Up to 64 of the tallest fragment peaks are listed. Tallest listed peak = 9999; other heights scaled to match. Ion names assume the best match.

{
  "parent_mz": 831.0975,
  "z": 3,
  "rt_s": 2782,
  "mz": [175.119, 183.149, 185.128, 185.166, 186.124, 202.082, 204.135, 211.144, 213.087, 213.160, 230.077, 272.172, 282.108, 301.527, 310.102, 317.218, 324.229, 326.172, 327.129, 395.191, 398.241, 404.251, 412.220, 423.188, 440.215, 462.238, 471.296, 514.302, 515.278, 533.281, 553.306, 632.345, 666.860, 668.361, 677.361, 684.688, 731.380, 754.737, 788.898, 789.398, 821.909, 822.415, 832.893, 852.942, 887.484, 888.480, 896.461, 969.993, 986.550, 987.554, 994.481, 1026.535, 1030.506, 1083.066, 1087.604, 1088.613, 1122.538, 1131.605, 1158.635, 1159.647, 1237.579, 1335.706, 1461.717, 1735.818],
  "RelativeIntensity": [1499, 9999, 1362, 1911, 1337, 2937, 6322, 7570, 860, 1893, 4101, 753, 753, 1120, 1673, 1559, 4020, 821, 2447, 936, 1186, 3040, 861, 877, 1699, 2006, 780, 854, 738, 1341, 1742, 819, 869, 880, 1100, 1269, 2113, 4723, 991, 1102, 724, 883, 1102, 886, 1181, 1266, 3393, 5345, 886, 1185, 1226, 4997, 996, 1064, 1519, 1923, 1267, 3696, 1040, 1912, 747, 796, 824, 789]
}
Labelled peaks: 204.14 = y(2); 317.22 = y(3); 404.25 = y(4); 666.86 = y(13) 2+; 731.38 = y(14) 2+; 788.90 = y(15) 2+; 852.94 = y(16) 2+; 896.46 = y(17) 2+; 969.99 = y(18) 2+; 1026.54 = y(19) 2+; 1131.61 = y(21) 2+; 754.74 = y(21) 3+; 230.08 = b(2); 327.13 = b(3); 440.22 = b(4); 186.12 = y(2)-H2O; 515.28 = y(5)-H2O; 789.40 = y(8)-NH3; 202.08 = a(2); 412.22 = a(4); 183.15 = int(PI-CO); 211.14 = int(PI); 213.09 = int(DP); 324.23 = int(PIL); 326.17 = int(DPI); 471.30 = int(PILF)
Likeliest peptide: [+57.0215]-GDPILFSKDEGIRAETTAESLGK [65%] / GD[+57.0215]PILFSKDEGIRAETTAESLGK [5%]
Neutral mass: 2490.271 Da

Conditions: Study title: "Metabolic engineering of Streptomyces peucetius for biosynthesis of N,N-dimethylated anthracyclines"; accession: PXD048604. The biological material was derived from Streptomyces peucetius subsp. caesius. enzyme=trypsin. The fragmentation method was HCD, and the measurements were made on Q Exactive HF.